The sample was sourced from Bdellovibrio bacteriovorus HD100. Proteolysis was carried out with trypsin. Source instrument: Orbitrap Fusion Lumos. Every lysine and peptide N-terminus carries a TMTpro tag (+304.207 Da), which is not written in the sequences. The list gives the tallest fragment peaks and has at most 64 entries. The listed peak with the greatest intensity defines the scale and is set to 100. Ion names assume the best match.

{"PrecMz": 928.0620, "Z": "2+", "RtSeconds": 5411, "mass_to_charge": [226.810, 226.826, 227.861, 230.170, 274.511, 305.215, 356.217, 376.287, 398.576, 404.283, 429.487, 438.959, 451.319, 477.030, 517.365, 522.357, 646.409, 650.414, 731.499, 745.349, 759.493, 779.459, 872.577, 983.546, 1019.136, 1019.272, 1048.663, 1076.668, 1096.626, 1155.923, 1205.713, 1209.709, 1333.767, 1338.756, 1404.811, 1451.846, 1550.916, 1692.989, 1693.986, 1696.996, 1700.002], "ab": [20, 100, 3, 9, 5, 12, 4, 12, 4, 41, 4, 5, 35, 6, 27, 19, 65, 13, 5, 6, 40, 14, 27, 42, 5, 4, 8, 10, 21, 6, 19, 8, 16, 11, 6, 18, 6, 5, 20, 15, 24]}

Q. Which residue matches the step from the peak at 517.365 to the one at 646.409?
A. The gap comes to 129.044. The residue that fits is glutamate (E), residue mass 129.043.

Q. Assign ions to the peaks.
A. 451.319 -> y1; 522.357 -> y2; 650.414 -> y3; 779.459 -> y4; 983.546 -> y6; 1096.626 -> y7; 1209.709 -> y8; 1338.756 -> y9; 1451.846 -> y10; 404.283 -> b1; 517.365 -> b2; 646.409 -> b3; 759.493 -> b4; 872.577 -> b5; 1076.668 -> b7; 1205.713 -> b8; 1333.767 -> b9; 1404.811 -> b10; 376.287 -> a1; 731.499 -> a4; 356.217 -> internal LEI; 305.215 -> tag ion

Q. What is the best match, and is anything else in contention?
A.
1) VLEILGFEQAK 0.99

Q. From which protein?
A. Arginine--tRNA ligase (argS, Q6MLI2), residues 356 to 366.

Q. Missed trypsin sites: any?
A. Count: 0.

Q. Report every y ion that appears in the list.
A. y1, y2, y3, y4, y6, y7, y8, y9 and y10.

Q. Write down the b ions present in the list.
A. b1, b2, b3, b4, b5, b7, b8, b9 and b10.